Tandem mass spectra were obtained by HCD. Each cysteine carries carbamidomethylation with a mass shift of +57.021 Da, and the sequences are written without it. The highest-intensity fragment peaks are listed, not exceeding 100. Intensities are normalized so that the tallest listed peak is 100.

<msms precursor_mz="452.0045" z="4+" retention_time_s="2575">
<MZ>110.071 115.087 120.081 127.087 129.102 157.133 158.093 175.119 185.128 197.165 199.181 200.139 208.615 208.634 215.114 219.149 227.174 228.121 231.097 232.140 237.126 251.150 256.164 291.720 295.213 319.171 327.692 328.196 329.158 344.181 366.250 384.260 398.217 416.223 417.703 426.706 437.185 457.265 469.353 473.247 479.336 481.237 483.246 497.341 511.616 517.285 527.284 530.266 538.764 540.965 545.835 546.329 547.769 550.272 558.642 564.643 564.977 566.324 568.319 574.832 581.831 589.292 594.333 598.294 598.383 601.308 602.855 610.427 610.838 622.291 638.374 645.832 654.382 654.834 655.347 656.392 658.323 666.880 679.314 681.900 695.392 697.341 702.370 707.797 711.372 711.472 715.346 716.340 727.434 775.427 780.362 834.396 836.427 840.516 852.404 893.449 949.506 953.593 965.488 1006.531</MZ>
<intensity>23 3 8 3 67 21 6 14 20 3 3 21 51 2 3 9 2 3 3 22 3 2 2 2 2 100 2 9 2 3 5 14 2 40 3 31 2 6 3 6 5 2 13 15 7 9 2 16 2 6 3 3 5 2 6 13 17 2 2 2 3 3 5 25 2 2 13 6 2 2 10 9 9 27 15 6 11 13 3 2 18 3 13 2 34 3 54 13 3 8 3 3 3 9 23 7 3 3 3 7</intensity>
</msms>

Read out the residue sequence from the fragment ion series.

The precursor has m/z 452.0045 and charge 4+, which gives a neutral mass of 1803.989 Da.

Reading from the C-terminal end, the y series starts at water plus a proton (19.018):
y1 175.119: +156.101 = R
y2 232.140: +57.021 = G
y3 319.171: +87.031 = S
y4 416.223: +97.052 = P
y5 473.247: +57.024 = G
y6 530.266: +57.019 = G
y7 601.308: +71.042 = A
y8 658.323: +57.015 = G
y9 715.346: +57.023 = G
y10 852.404: +137.058 = H
y11 965.488: +113.084 = L/I
Intact peptide (MH+) less the final y ion: 839.51 = unidentified residues

b series, N-terminal residue first, counted from a proton (1.007):
b ion 711.472: +710.465 = unidentified residues
b ion 953.593: +242.121 = a gap that fits E + L/I, or K + N, or N + Q (order open)

Between the cleavages of b 711.472 and y 965.488, by the precursor mass: 129.04 = E

Result: (710.465 Da)ELHGGAGGPSGR, incomplete where a mass is shown. Read L as L or I.

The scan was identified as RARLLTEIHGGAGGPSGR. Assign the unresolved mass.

710.465 = RARLLT (calculated 710.455)
Peptide mass: 1803.982 Da (calculated).

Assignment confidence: good
Peaks accounted for:
m/z 319.171: y3
m/z 715.346: y9
m/z 208.615: y4++
m/z 416.223: y4
m/z 711.372: y15++
m/z 426.706: y10++
m/z 654.834: y14++
m/z 598.294: y13++
m/z 110.071: H immonium
m/z 852.404: y10
m/z 232.140: y2
m/z 695.392: b14++
m/z 530.266: y6
m/z 175.119: y1
m/z 483.246: y11++
m/z 702.370: y15-H2O++
m/z 666.880: b13++
m/z 602.855: b11++
m/z 658.323: y8
m/z 638.374: b12++
m/z 645.832: y14-H2O++
m/z 158.093: y1-NH3
m/z 457.265: internal LLTE
m/z 473.247: y5
m/z 547.769: y12++
m/z 594.333: b11-NH3++
m/z 228.121: y5-H2O++
m/z 953.593: b8
m/z 231.097: internal TE
m/z 545.835: b9++
m/z 834.396: y10-H2O
m/z 215.114: y2-NH3
m/z 711.472: b6
m/z 589.292: y13-H2O++
m/z 697.341: y9-H2O
m/z 965.488: y11
m/z 344.181: internal LTE
m/z 237.126: y5++
m/z 199.181: internal LL-CO
m/z 417.703: y10-H2O++
m/z 601.308: y7
m/z 251.150: internal IH
m/z 398.217: y4-H2O
m/z 481.237: internal TEIH
m/z 538.764: y12-H2O++
m/z 227.174: internal LL